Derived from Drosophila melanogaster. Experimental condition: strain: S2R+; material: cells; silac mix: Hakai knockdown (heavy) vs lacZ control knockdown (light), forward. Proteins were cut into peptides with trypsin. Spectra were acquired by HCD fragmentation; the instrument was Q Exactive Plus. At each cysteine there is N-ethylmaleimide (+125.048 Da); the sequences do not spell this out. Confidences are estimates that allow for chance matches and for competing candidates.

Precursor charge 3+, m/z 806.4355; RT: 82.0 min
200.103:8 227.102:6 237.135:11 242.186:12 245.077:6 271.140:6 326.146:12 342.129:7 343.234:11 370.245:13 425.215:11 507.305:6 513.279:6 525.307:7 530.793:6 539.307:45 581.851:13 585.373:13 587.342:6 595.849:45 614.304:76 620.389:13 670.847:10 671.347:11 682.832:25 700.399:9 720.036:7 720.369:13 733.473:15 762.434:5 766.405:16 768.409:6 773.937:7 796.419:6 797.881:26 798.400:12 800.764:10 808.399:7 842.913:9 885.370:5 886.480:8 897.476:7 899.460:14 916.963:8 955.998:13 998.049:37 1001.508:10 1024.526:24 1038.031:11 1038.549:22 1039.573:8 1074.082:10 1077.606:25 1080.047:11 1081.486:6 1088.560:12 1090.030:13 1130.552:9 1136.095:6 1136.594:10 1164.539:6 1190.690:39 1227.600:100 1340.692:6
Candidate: LKQHLLSQELPEDWDKNPVK
Estimated confidence: 0.99
PTMs: none | Precursor mass error: +4.0 ppm | Intensity explained: 68% | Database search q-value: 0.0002 | Source protein: Protein disulfide-isomerase (Pdi, P54399) | Location: 351-370 | Organism: Drosophila melanogaster
Assignments:
227.102	internal PE
242.186	b2
245.077	internal ED
342.129	internal PED
343.234	y3
370.245	b3
507.305	b4
530.793	b9-NH3 2+
539.307	b9 2+
585.373	y5
595.849	b10 2+
614.304	y10 2+
620.389	b5
670.847	y11 2+
671.347	y11 2+ M+1
700.399	y6
733.473	b6
766.405	b13 2+
800.764	precursor-NH3 3+
842.913	y14 2+
886.480	y7
899.460	y15 2+
916.963	b15 2+
955.998	y16 2+
1001.508	y8
1024.526	y17 2+
1038.031	b17 2+
1077.606	b9
1080.047	y18-NH3 2+
1088.560	y18 2+
1130.552	y9
1136.095	b19 2+
1136.594	b19 2+ M+1
1190.690	b10
1227.600	y10
1340.692	y11